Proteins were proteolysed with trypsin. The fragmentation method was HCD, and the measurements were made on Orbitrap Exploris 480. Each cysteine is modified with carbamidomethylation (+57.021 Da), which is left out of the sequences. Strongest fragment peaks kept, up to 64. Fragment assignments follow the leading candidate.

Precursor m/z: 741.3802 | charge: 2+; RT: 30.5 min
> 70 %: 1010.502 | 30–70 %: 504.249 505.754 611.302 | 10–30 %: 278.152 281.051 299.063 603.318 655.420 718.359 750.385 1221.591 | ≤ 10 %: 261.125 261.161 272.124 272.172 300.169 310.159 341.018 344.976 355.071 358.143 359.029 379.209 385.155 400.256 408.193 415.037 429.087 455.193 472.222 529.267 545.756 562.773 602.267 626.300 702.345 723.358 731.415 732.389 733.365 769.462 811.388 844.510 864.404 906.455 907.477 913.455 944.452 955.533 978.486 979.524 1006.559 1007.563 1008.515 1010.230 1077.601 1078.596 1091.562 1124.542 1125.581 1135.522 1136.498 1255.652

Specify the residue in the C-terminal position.
Lysine [K].

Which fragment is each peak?
278.152 → y2
504.249 → y4
603.318 → y5
750.385 → y6
913.455 → y7
1010.502 → y8
505.754 → y8^2
1124.542 → y9
562.773 → y9^2
1221.591 → y10
611.302 → y10^2
261.161 → b2
261.125 → y2-17
733.365 → y6-17
358.143 → PEM internal
408.193 → PYF internal
472.222 → PNPY internal
718.359 → PNPYFV internal

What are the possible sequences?
FLPNPYFVPEMK
Conf.: almost certain, 99%
Next best: none

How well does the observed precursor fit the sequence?
Calculated m/z 741.3785 implies an error of +2.3 ppm.

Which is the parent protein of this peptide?
Nucleotide-binding protein MXAN_6564 (MXAN_6564, Q1CY37), residues 190 to 201.

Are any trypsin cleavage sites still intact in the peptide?
None were missed.